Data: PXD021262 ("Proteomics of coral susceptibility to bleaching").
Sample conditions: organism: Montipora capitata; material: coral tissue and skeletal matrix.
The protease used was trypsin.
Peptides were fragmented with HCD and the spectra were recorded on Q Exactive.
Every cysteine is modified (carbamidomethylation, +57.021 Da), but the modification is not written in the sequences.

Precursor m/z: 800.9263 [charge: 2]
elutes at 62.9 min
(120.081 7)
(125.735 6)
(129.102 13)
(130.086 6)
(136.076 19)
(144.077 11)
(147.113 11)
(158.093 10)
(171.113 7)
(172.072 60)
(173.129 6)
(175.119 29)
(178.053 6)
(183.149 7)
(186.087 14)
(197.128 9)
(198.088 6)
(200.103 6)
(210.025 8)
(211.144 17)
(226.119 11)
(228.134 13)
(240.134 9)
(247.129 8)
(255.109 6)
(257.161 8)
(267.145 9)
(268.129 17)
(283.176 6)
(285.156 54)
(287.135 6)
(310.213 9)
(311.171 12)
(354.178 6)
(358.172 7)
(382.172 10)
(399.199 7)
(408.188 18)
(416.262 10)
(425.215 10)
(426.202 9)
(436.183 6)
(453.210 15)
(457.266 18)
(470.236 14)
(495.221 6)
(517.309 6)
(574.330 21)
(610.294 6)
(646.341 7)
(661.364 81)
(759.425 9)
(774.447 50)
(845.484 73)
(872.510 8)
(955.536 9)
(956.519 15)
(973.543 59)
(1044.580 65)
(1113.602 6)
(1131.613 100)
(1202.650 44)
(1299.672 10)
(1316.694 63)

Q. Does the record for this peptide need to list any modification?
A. None to report.

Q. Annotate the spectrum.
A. 175.119 [y1] | 416.262 [y4] | 517.309 [y5] | 574.330 [y6] | 661.364 [y7] | 774.447 [y8] | 845.484 [y9] | 973.543 [y10] | 1044.580 [y11] | 1131.613 [y12] | 1202.650 [y13] | 1316.694 [y14] | 172.072 [b2] | 285.156 [b3] | 399.199 [b4] | 470.236 [b5] | 158.093 [y1-17] | 955.536 [y10-18] | 956.519 [y10-17] | 1113.602 [y12-18] | 1299.672 [y14-17] | 267.145 [b3-18] | 268.129 [b3-17] | 382.172 [b4-17] | 453.210 [b5-17] | 610.294 [b7-18] | 144.077 [a2] | 257.161 [a3] | 171.113 [internal GL] | 186.087 [internal NA] | 200.103 [internal AQ] | 228.134 [internal LN] | 287.135 [internal SAQ] | 358.172 [internal ASAQ]

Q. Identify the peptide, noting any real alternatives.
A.
1. NGLNASAQAISGTGALR - almost certain, 99%

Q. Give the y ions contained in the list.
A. y1, y4, y5, y6, y7, y8, y9, y10, y11, y12, y13 and y14.

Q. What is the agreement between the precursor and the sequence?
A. m/z calculated: 800.9237. Resulting error: +3.2 ppm.

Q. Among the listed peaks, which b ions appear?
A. b2, b3, b4 and b5.